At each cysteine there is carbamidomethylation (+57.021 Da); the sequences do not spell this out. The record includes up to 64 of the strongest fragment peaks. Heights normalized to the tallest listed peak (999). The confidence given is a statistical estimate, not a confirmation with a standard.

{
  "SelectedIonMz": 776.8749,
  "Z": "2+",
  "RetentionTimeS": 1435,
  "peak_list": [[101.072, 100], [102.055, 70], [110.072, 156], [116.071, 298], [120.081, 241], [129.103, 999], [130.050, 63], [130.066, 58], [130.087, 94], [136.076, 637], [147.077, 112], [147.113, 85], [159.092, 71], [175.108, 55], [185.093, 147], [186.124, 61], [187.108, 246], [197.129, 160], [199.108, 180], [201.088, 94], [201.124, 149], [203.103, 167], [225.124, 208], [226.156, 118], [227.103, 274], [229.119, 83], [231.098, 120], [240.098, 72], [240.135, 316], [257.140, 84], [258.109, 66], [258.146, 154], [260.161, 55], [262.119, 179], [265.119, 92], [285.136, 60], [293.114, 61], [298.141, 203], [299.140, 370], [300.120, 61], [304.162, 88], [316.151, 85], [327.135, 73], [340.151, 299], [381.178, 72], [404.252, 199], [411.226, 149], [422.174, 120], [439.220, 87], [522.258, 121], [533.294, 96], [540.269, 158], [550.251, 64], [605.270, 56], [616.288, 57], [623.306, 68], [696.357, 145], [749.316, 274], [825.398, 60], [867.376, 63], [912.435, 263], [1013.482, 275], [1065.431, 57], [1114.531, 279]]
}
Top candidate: (pyro)-QLDVTTSEYEKEK
Reliability: confident, 99%
Runners-up: none
Mods: cyclisation to pyroglutamate on the N-terminus; Calculated monoisotopic mass: 1551.7304 Da; Intensity explained: 50%; From protein: 60 kDa heat shock protein, mitochondrial (HSPD1, P10809); Species: Homo sapiens; Order taken from the database: Q1-L2, K11-E12
Assignments: 101.072 [imm Q]; 102.055 [imm E]; 129.103 [y1-H2O]; 130.087 [y1-NH3]; 136.076 [imm Y]; 147.113 [y1]; 197.129 [a2]; 225.124 [b2]; 258.146 [y2-H2O]; 298.141 [internal DVT-H2O]; 316.151 [internal DVT]; 340.151 [b3]; 404.252 [y3]; 411.226 [a4]; 439.220 [b4]; 522.258 [b5-H2O]; 533.294 [y4]; 540.269 [b5]; 550.251 [internal EYEK]; 623.306 [b6-H2O]; 696.357 [y5]; 825.398 [y6]; 912.435 [y7]; 1013.482 [y8]; 1114.531 [y9]

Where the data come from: This sample is of Homo sapiens origin. The sample: strain: EBV-transformed B-lymphoblastoid cell line; material: cells; medium: RPMI with 10% fetal calf serum; extract: HLA-DQ bound peptides, anti-DQ affinity purification and acid elution; method: nano-LC C18, Q Exactive data-dependent acquisition, positive mode. Precursor fragmentation: HCD.